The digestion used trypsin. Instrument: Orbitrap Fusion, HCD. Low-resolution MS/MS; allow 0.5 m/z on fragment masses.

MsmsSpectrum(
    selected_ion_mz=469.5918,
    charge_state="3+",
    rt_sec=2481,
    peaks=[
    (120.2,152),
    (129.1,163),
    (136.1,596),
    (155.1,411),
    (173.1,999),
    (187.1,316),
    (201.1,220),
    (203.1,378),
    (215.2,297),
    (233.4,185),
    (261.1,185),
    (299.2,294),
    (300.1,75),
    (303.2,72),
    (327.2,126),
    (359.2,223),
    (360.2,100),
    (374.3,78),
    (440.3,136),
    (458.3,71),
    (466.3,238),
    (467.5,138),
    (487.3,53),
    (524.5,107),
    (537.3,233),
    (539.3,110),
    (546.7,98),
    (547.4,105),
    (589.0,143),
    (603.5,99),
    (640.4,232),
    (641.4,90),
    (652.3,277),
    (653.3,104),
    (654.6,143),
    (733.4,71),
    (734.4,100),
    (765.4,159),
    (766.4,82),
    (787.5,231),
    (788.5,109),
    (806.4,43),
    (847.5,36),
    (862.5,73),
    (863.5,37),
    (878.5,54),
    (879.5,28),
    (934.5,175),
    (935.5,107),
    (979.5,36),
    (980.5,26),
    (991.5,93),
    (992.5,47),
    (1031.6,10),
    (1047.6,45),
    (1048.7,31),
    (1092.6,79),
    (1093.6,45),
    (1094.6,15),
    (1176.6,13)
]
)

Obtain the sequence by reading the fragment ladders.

Neutral mass 1405.754 Da (precursor m/z 469.5918, 3+).

Take water plus a proton (19.018) as the start and read the y series from the C-terminus:
y2 303.2: +284.2 = possibly F + H, or H + M(+15.99), or K/Q + R
y3 440.3: +137.1 = H
y4 539.3: +99.0 = V
y5 640.4: +101.1 = T
y6 787.5: +147.1 = F
y7 934.5: +147.0 = F
y8 1047.6: +113.1 = L/I
y9 1176.6: +129.0 = E
Last y -> MH+ (whole peptide): 230.2 = possibly D + D, or E + T, or M + V

From these steps alone: (230.2 Da)ELFFTVH(284.2 Da). L = Leu or Ile.

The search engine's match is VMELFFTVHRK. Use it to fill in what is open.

230.2 Da is VM, whose residues add up to 230.109.
284.2 Da is RK, whose residues add up to 284.196.
Total: 1405.754 Da calculated, 1405.754 Da from the precursor.

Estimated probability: 99%
Fragment annotation:
m/z 120.2: imm. F
m/z 129.1: y1-H2O
m/z 203.1: a2
m/z 303.2: y2
m/z 440.3: y3
m/z 524.5: y8(2+)
m/z 539.3: y4
m/z 589.0: y9(2+)
m/z 640.4: y5
m/z 641.4: y5 iso1
m/z 654.6: y10(2+)
m/z 787.5: y6
m/z 788.5: y6 iso1
m/z 934.5: y7
m/z 935.5: y7 iso1
m/z 1047.6: y8
m/z 1048.7: y8 iso1
m/z 1176.6: y9